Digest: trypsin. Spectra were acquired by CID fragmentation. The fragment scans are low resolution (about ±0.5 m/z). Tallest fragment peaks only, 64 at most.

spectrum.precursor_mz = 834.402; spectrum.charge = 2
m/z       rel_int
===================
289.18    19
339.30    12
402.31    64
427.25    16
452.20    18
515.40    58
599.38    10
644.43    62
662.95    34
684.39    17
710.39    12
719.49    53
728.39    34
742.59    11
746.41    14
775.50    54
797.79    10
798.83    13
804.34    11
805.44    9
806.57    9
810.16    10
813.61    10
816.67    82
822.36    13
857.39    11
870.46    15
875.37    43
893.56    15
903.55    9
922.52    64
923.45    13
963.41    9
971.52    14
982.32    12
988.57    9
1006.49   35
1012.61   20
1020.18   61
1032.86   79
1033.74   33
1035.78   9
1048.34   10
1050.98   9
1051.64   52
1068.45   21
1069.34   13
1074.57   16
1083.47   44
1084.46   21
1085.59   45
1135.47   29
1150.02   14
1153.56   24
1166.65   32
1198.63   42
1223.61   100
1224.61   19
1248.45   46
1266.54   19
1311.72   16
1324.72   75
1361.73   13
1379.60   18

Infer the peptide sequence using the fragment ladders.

Given a precursor m/z of 834.402 and a charge of 2+, the neutral mass equals 1666.789 Da.

y fragments, read from the C-terminus, starting with one water and one proton (19.018):
y2 289.18: +270.16 = a gap that fits N + R (order open)
y3 402.31: +113.13 = L/I
y4 515.40: +113.09 = L/I
y5 644.43: +129.03 = E
y6 775.50: +131.07 = M
y7 922.52: +147.02 = F
y8 1051.64: +129.12 = E
y9 1166.65: +115.01 = D
y10 1223.61: +56.96 = G
y11 1324.72: +101.11 = T
Gap between the last y ion and the whole peptide (MH+): 343.08 = a gap (residues unknown)

The b series is read from the N-terminus and starts from a proton (1.007):
b? 746.41: +745.40 = a gap (residues unknown)
b? 893.56: +147.15 = F
b? 1153.56: +260.00 = a gap that fits E + M, or F + L/I, or L/I + M(+15.99), or P + Y (order open)
b? 1266.54: +112.98 = L/I
b? 1379.60: +113.06 = L/I
Whole peptide (MH+, less water) minus the last b ion: 270.19 = a gap that fits N + R (order open)

Reading, N- to C-terminus: (343.08 Da)TGDEFMELL(270.16 Da) (unresolved stretches are given as masses). Mass does not tell L from I, so L stands for either.

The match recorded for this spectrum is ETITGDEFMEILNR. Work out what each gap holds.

Gap 343.08 -> ETI (343.174)
Gap 270.16 -> NR (270.144)
Peptide mass: 1666.787 Da (calculated).

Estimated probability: 99%
Interpreted peaks: y10 1223.61 | y11 1324.72 | y7 922.52 | y3 402.31 | y5 644.43 | y4 515.40 | y6 775.50 | y12 2+ 719.49 | y8 1051.64 | b9-H2O 1006.49 | y11 2+ 662.95 | b7-H2O 728.39 | y9 1166.65 | b10-H2O 1135.47 | b10 1153.56 | b11 1266.54 | y10 M+1 1224.61 | y2 289.18 | b12 1379.60 | b4-H2O 427.25 | b8 893.56 | b7 746.41 | y7 M+1 923.45 | b12-H2O 1361.73 | b6-H2O 599.38